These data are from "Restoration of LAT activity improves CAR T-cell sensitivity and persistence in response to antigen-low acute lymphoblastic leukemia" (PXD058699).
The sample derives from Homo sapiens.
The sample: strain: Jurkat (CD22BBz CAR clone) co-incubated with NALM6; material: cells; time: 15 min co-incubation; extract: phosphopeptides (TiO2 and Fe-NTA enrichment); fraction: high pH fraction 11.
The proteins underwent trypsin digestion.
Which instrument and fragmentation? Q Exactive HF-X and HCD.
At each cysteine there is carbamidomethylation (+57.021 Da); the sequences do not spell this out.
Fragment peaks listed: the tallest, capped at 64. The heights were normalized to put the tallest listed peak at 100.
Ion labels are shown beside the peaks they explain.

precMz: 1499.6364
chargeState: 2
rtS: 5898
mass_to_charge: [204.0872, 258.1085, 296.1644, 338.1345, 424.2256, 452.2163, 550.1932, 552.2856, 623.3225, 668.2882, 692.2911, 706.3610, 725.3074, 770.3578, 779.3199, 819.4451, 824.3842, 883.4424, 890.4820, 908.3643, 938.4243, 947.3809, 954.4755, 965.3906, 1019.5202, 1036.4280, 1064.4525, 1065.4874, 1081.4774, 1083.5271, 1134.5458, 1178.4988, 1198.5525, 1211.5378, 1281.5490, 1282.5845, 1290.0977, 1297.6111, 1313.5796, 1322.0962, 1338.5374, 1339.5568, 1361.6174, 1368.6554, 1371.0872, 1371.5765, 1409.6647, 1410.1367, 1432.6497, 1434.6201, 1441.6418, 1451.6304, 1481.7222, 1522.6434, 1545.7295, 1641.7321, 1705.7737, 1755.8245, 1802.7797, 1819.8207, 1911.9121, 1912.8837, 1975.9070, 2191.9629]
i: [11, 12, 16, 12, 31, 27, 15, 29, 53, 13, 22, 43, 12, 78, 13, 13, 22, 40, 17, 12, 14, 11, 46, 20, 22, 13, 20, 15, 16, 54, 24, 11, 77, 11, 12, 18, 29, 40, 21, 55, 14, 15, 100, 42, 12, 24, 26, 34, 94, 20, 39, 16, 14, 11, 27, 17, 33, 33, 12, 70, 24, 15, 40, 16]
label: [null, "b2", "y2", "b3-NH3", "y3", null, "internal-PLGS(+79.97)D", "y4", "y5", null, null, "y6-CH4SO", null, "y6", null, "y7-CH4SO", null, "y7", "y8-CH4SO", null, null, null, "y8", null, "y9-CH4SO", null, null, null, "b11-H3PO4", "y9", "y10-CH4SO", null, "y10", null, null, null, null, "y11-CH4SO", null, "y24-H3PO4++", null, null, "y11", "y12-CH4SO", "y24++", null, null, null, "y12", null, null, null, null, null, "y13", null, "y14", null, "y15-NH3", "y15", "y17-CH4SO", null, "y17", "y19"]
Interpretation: QEPLGS(+79.97)DSEGVNCLAYDEAIM(+15.99)AQQDR(+6.02)
How sure: very likely
Other possibilities: QEPLGSDS(+79.97)EGVNCLAYDEAIM(+15.99)AQQDR(+6.02) (long shot)
These differ only in where the modification sits.
Modified residues: phosphorylation on S6, oxidation on M21 and a heavy SILAC label on R26 | Error: +3.9 ppm | From protein: Ubiquitin thioesterase OTUB1 (OTUB1, Q96FW1) | Residues: 11-36 | Precursor neutral mass: 2997.258 Da